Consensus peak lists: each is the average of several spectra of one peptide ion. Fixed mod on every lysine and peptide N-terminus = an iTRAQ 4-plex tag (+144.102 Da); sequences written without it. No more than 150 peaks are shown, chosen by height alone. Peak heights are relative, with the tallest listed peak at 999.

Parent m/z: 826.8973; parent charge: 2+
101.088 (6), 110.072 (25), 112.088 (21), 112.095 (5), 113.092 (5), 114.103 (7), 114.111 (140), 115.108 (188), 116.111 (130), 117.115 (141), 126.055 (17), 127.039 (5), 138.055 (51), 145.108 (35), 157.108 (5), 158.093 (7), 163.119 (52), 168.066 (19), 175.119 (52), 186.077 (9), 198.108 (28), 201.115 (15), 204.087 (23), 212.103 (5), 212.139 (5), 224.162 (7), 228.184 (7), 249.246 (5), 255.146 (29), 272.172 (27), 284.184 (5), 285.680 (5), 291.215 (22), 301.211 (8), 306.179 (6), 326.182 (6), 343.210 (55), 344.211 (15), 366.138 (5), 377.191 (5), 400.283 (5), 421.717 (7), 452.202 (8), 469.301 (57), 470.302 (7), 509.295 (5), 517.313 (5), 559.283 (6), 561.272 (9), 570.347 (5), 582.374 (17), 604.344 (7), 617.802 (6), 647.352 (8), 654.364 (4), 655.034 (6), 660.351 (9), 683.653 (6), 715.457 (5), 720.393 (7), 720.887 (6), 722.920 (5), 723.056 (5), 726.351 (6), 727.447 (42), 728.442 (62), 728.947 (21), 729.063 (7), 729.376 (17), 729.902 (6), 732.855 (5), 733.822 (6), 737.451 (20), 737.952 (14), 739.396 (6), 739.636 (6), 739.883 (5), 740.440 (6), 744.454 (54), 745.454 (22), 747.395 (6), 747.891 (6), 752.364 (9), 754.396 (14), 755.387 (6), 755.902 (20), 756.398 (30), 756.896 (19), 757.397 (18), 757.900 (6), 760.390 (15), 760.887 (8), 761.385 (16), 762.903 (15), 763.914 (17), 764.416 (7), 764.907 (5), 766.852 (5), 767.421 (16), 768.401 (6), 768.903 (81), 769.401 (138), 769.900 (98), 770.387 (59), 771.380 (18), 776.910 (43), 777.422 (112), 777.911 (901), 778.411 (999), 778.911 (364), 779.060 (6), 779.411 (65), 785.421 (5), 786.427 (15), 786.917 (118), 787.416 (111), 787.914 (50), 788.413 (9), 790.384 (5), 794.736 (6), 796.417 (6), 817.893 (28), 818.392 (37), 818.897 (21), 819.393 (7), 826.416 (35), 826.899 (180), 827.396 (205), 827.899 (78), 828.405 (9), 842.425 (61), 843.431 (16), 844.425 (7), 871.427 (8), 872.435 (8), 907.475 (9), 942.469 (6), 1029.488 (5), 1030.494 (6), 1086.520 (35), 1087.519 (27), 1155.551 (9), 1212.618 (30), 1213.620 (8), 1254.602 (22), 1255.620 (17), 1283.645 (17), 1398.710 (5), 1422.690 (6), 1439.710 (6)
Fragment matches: 175.12 y1 +R, 272.17 y2 +P, 343.21 y3 +A, 559.28 y5 +SE, 770.39 y7 +PN, 871.43 y8 +T, 942.47 y9 +A, 1086.52 y11 +GS, 301.21 b1 +R, 400.28 b2 +V, 157.11 y1-H2O, 158.09 y1-NH3, 255.15 y2-NH3, 326.18 y3-NH3, 752.36 y7-H2O, 1155.55 y12-H3PO4, 1254.60 y13-H3PO4, 469.30 b3-H3PO4, 1212.62 b11-H3PO4, 1283.65 b12-H3PO4, 777.91 precursor-H3PO4²⁺, 817.89 precursor-H2O²⁺, 818.39 precursor-NH3²⁺, 826.90 precursor²⁺, 112.09 imm. R-NH3, 145.11 intact tag, 114.10 tag reporter, 114.11 tag reporter, 115.11 tag reporter, 116.11 tag reporter, 117.12 tag reporter, 113.09 imm. R-NH3 isotope, 344.21 y3 isotope, 470.30 b3-H3PO4 isotope, 771.38 y7 isotope, 778.41 precursor-H3PO4²⁺ isotope, 778.91 precursor-H3PO4²⁺ 2nd isotope, 779.41 precursor-H3PO4²⁺ 3rd isotope, 818.90 precursor-NH3²⁺ isotope, 819.39 precursor-NH3²⁺ 2nd isotope, 827.40 precursor²⁺ isotope, 827.90 precursor²⁺ 2nd isotope, 828.41 precursor²⁺ 3rd isotope, 872.44 y8 isotope, 1087.52 y11 isotope, 1213.62 b11-H3PO4 isotope, 1255.62 y13-H3PO4 isotope
Proposed peptide: RVS[Phospho]GSATPNSEAPR
ID confidence: 0.80
Close rivals: RVSGSAT[Phospho]PNSEAPR, probability 0.05; something unlisted, probability 0.15
Taxon: Mus musculus

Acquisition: Source species: Mus musculus. How were the ions fragmented? By HCD.